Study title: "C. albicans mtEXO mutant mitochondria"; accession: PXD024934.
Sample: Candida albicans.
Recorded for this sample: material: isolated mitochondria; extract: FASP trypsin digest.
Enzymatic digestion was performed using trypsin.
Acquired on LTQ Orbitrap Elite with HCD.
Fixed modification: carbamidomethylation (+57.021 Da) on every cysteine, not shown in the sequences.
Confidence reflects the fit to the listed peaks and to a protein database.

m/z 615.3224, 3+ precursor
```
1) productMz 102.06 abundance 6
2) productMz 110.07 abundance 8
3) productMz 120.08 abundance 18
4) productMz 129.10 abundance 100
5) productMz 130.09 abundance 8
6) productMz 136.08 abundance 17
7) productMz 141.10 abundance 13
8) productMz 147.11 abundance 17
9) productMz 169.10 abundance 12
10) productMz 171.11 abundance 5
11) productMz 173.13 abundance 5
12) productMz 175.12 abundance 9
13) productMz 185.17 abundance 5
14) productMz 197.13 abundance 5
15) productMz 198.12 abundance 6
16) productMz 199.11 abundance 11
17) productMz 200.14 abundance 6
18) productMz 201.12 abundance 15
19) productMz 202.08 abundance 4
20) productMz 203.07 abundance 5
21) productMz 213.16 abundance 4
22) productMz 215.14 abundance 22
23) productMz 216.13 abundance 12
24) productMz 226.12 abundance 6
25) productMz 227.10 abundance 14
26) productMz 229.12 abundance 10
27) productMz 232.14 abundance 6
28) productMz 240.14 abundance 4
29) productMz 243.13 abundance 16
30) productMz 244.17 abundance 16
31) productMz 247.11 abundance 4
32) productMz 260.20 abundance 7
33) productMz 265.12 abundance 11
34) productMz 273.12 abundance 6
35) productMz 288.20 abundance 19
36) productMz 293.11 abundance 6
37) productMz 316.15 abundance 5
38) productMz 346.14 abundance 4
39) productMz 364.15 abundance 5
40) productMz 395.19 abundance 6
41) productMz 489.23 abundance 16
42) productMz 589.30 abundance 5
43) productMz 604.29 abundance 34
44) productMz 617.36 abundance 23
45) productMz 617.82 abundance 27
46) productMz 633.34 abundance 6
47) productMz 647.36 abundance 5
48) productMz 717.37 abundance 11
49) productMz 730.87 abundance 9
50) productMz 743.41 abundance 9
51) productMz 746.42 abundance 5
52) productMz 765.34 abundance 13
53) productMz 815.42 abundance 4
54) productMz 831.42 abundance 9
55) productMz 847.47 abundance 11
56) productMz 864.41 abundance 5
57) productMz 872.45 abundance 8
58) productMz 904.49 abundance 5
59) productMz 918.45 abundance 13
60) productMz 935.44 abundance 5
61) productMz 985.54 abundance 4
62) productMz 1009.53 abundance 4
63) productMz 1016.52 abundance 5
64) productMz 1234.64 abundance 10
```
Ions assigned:
147.11,y1 +K
260.20,y2 +L
1009.53,y8
1234.64,y10 +PQ
617.82,y10^2
730.87,y12^2 +PE
216.13,b2 +SK
129.10,y1-18
130.09,y1-17
198.12,b2-18
199.11,b2-17
102.06,E immonium
136.08,Y immonium
Ranking:
  SKPAPEPQDDIDKYLK - 0.90
Modified residues: none; Calculated monoisotopic mass: 1842.9363 Da; Share of listed intensity explained: 33%; Bond coverage: 6 of 15; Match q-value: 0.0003; From protein: Phm7p (PHM7, A0A1D8PI19); Protein positions: 267-282; Observed mass: 1842.945 Da; Order not fixed by the main ion series: S1-K2, P3-A4, P5-E6, P7-Q8, D9-Y14
Likely co-fragmented peptide: EYAVFEPGCR (2+, m/z 614.28): y1 175.12, b2 293.11, b3 364.15, y4 489.23, y6 765.34, y7 864.41, y8 935.44